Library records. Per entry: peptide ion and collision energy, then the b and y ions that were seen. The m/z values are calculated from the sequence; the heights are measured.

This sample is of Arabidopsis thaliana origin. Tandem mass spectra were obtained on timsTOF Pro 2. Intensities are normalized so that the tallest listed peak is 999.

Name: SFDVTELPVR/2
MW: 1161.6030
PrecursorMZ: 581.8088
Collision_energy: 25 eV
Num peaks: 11
274.187 725 y2
350.135 286 b3
371.240 547 y3
449.203 356 b4
484.324 554 y4
613.367 592 y5
679.293 496 b6
714.414 999 y6
792.377 509 b7
813.483 407 y7
928.510 547 y8

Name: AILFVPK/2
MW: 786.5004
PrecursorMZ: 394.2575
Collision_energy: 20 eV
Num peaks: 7
244.166 955 y2
343.234 949 y3
445.281 475 b4
490.302 350 y4
544.349 575 b5
603.386 999 y5
716.471 943 y6

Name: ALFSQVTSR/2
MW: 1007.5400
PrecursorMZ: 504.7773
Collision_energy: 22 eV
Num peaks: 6
363.199 684 y3
462.267 842 y4
547.287 629 b5
590.326 333 y5
677.358 999 y6
824.426 796 y7

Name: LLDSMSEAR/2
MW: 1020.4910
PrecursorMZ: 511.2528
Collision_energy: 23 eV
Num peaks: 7
342.202 296 b3
375.199 389 y3
462.231 230 y4
593.271 347 y5
680.303 269 y6
795.330 999 y7
908.414 269 y8

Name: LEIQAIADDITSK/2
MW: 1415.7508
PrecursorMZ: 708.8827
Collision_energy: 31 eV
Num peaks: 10
335.193 999 y3
484.277 461 b4
555.314 557 b5
678.330 468 y6
739.435 632 b7
749.368 619 y7
862.452 398 y8
933.489 835 y9
1061.547 183 y10
1174.631 809 y11

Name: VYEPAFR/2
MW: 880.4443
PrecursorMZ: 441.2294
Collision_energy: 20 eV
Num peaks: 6
263.139 278 b2
322.187 238 y2
393.224 332 y3
490.277 999 y4
619.320 760 y5
782.383 260 y6

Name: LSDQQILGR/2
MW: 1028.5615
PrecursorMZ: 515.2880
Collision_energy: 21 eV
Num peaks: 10
345.224 370 y3
444.209 755 b4
458.309 802 y4
572.267 677 b5
586.367 999 y5
685.352 850 b6
714.426 338 y6
798.436 307 b7
829.453 692 y7
916.485 716 y8

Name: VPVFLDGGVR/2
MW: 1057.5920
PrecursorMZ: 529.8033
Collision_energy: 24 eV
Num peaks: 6
503.257 984 y5
616.341 999 y6
671.376 733 b6
763.410 496 y7
862.478 614 y8
959.531 222 y9

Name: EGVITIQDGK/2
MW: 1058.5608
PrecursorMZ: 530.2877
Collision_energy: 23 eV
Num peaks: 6
319.161 760 y3
447.220 507 y4
560.304 731 y5
661.352 999 y6
774.436 529 y7
930.525 641 y9

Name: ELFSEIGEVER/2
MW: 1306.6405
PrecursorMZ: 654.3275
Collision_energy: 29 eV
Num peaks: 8
477.234 402 b4
532.273 616 y4
589.294 999 y5
606.277 519 b5
702.378 545 y6
831.421 564 y7
918.453 519 y8
1065.521 441 y9

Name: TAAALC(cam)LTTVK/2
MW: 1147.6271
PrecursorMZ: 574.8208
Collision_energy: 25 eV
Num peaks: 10
244.129 850 b3
315.166 946 b4
448.277 885 y4
561.361 342 y5
721.391 666 y6
834.475 692 y7
905.512 543 y8
976.550 999 y9
1002.529 605 b10
1047.587 315 y10

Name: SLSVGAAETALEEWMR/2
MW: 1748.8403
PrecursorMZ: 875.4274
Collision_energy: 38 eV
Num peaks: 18
288.155 893 b3
306.159 999 y2
387.224 916 b4
492.239 613 y3
515.282 620 b6
586.320 583 b7
621.281 424 y4
715.362 560 b8
750.324 500 y5
863.408 916 y6
887.447 916 b10
934.445 340 y7
1035.493 749 y8
1164.535 787 y9
1235.573 159 y10
1258.616 628 b13
1306.610 530 y11
1363.631 340 y12